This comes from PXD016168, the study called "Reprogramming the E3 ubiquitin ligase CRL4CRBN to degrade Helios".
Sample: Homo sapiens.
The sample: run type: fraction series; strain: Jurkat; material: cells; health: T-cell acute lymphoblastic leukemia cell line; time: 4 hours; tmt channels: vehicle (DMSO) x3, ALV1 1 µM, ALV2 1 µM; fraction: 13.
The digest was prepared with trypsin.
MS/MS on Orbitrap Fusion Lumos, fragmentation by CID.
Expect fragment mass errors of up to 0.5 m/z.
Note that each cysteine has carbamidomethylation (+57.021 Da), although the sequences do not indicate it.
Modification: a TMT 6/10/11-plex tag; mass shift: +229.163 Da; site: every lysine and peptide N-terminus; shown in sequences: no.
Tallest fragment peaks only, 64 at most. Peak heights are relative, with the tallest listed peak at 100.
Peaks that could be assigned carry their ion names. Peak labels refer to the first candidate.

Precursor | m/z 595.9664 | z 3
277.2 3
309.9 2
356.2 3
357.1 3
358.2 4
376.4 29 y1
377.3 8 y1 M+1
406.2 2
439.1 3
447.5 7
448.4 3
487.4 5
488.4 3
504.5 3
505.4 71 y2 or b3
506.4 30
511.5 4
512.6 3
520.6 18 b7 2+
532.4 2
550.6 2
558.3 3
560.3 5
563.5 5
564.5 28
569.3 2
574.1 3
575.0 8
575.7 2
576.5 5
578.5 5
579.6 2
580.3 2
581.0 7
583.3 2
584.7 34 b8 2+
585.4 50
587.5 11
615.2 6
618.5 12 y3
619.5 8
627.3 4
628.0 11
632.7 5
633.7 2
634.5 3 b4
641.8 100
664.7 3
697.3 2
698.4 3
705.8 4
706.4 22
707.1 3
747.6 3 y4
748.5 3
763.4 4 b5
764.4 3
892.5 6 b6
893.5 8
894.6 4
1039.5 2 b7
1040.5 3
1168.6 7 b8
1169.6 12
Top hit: SSTEEEM(+15.99)EIEK
Chance of being right: 0.99
Could also be: n/a
PTMs: oxidation on M7 | Chemical formula: C68[13C]8H126N14[15N]2O30S | Calculated mass: 1784.8756 Da | Matched intensity: 32% | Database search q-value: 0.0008 | Observed mass: 1784.877 Da